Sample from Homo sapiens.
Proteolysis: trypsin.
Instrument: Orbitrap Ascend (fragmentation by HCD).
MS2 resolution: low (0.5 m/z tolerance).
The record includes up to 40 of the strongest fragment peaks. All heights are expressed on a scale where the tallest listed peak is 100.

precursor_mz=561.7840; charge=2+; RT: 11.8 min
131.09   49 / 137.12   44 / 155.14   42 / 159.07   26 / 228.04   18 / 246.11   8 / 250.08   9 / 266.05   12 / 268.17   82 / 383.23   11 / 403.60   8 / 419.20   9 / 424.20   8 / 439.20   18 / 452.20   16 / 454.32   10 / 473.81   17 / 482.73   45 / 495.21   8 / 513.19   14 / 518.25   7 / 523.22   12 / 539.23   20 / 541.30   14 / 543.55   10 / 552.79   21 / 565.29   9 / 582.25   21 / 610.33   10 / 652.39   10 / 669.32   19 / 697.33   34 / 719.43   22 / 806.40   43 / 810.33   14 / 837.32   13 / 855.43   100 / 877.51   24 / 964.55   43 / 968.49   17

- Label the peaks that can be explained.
  y1 +K(+8)	155.14
y2 +I	268.17
y3 +D	383.23
y4 +A	454.32
y5 +Q	582.25
y6 +H	719.43
y7 +S	806.40
y8 +A	877.51
y8++	439.20
y9 +S	964.55
y9++	482.73
y10++ +A	518.25
b2 +SA	159.07
b3 +S	246.11
b6 +ASH	541.30
b7 +Q	669.32
b9 +AD	855.43
b10 +I	968.49
y1-H2O	137.12
y5-NH3	565.29
y9-H2O++	473.81
b3-H2O	228.04
b6-H2O	523.22
b7-NH3	652.39
b9-H2O	837.32
a2	131.09
prec-H2O++	552.79

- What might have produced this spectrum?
  SASASHQADIK(+8) (confident, 99%)

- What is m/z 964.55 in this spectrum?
  The signal at m/z 964.55 corresponds to y9, namely the last 9 residues (SASHQADIK), charge 1+.